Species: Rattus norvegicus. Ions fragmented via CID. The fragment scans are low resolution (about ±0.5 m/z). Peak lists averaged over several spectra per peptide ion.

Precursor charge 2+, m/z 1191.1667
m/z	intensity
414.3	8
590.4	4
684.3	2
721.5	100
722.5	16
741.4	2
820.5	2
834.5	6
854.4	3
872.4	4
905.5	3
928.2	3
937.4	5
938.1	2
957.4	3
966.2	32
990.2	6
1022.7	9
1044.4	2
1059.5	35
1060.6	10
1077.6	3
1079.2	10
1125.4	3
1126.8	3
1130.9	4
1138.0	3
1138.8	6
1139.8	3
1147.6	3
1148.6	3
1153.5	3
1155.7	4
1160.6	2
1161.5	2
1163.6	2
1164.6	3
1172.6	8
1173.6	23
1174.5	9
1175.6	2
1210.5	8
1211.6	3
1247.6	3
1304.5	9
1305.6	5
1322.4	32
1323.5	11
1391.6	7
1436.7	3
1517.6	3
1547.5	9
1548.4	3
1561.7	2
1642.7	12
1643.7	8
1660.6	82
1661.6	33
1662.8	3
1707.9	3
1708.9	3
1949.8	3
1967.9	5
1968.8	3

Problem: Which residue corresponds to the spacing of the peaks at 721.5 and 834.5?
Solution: The gap comes to 113.0. The residue that fits is leucine or isoleucine (L/I), residue mass 113.1.

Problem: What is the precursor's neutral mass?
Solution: Multiplying (m/z − 1.00728) by 2 gives a neutral mass of 2380.319 Da.

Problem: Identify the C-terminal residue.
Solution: L/I, leucine or isoleucine.

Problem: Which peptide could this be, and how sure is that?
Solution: Q(-17.03)ILLGPNTGLSGGMPGALPPLPGKI
Chance of being right: 99%
Not ruled out: none

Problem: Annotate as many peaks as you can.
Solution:
y4	414.3
y7	721.5
y7 13C	722.5
b8	820.5
y8	834.5
y9	905.5
y20++	937.4
y21++	966.2
b10	990.2
y22++	1022.7
y11	1059.5
y11 13C	1060.6
b11	1077.6
y23++	1079.2
y12-H2O	1172.6
b13-H2O or y12-NH3	1173.6
y13	1247.6
y14 or b14-H2O	1304.5
b14	1322.4
b14 13C	1323.5
b17	1547.5
b17 13C	1548.4
y17	1561.7
b18-H2O	1642.7
b18	1660.6
b18 13C	1661.6
b21-H2O	1949.8
b21	1967.9
b21 13C	1968.8

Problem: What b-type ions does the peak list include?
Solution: b8, b10, b11, b14, b17, b18 and b21.

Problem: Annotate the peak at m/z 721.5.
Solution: m/z: 721.5 | Ion: y7 | Description: the last 7 residues (PPLPGKI), charge 1+

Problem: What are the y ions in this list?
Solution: y4, y7, y8, y9, y11, y13, y17, y20, y21, y22 and y23.